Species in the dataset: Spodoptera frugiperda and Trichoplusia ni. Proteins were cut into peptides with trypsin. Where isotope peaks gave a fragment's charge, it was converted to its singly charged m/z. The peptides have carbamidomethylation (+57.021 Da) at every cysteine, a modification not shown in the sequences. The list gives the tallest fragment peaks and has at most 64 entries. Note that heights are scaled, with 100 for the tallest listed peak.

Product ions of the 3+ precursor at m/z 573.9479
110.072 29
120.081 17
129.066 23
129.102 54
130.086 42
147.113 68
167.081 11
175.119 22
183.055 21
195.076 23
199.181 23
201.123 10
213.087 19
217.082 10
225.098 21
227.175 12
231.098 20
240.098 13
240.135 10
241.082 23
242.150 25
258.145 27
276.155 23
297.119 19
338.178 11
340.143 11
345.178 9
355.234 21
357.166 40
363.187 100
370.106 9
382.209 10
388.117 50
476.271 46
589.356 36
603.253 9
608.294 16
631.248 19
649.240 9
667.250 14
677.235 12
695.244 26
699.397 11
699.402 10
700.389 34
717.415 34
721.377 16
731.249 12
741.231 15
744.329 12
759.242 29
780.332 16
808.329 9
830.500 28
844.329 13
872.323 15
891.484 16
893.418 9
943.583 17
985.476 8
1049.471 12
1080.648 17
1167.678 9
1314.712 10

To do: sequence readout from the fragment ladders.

The neutral mass calculated from the precursor m/z 573.9479 and charge 3+ is 1718.822 Da.

From a start of water plus a proton (19.018), the y ions read from the C-terminal end:
y1 147.113: +128.095 = K
y2 276.155: +129.042 = E
y3 363.187: +87.032 = S
y4 476.271: +113.084 = L/I
y5 589.356: +113.085 = L/I
y6 717.415: +128.059 = Q
y7 830.500: +113.085 = L/I
y8 943.583: +113.083 = L/I
y9 1080.648: +137.065 = H
y10 1167.678: +87.030 = S
y11 1314.712: +147.034 = M(+15.99)
From: last y ion; to: whole peptide (MH+); difference: 405.12 = a gap of unknown composition

Reading, N- to C-terminus: <gap 405.12>M[Oxidation]SHLLQLLSEK (unresolved stretches are given as masses). L = Leu or Ile.

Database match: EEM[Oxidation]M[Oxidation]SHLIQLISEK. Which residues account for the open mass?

EEM[Oxidation] accounts for the 405.12 gap (calc. 405.121).
The whole peptide comes to 1718.822 Da, against 1718.822 measured.

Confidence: firm, 99%
Peak assignments: 147.113 y1, 276.155 y2, 363.187 y3, 476.271 y4, 589.356 y5, 717.415 y6, 830.500 y7, 943.583 y8, 1080.648 y9, 1167.678 y10, 1314.712 y11, 129.102 y1-H2O, 130.086 y1-NH3, 258.145 y2-H2O, 345.178 y3-H2O, 699.402 y6-H2O, 700.389 y6-NH3, 241.082 b2-H2O, 388.117 b3-H2O, 759.242 b6-H2O, 872.323 b7-H2O, 231.098 a2, 199.181 int LI-CO, 201.123 int IS, 217.082 int SE, 225.098 int SH, 227.175 int LI, 242.150 int IQ, 355.234 int LIQ, 110.072 immonium H